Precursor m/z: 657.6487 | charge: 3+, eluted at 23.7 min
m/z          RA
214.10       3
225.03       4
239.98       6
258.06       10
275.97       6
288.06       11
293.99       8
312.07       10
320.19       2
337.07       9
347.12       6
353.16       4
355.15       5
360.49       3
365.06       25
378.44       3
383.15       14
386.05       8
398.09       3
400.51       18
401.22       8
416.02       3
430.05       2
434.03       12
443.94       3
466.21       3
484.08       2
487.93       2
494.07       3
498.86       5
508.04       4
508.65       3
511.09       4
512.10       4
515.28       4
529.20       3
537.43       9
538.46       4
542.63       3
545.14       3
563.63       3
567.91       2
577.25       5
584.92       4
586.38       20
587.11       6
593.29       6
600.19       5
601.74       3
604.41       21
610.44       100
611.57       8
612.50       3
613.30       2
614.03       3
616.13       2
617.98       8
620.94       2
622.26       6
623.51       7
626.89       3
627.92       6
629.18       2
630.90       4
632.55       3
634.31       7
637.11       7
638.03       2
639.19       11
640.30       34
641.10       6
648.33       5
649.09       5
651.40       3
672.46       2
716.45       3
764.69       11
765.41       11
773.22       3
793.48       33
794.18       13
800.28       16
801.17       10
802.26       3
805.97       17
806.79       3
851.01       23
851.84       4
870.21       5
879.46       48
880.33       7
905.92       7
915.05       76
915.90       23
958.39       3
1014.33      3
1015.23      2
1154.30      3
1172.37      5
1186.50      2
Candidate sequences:
- AAAGDGPSASEKEPSAPATEK, probability 0.99
Calculated monoisotopic mass: 1969.9229 Da; Share of listed intensity explained: 40%; Bond coverage: 7 of 20; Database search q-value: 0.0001; Neutral mass: 1969.924 Da
Ions assigned: 610.44 [y19³⁺]; 915.05 [y19²⁺]; 879.46 [y18²⁺]; 793.48 [y16²⁺]; 851.01 [y17²⁺]; 586.38 [b13²⁺]; 800.28 [y8]; 764.69 [y15²⁺]; 258.06 [y2-H2O]; 801.17 [y8 isotope]; 386.05 [b5]; 214.10 [b3]; 1186.50 [y11]

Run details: Cleaved with trypsin. Fragmentation used: CID. Fragment m/z values are accurate only to about 0.5.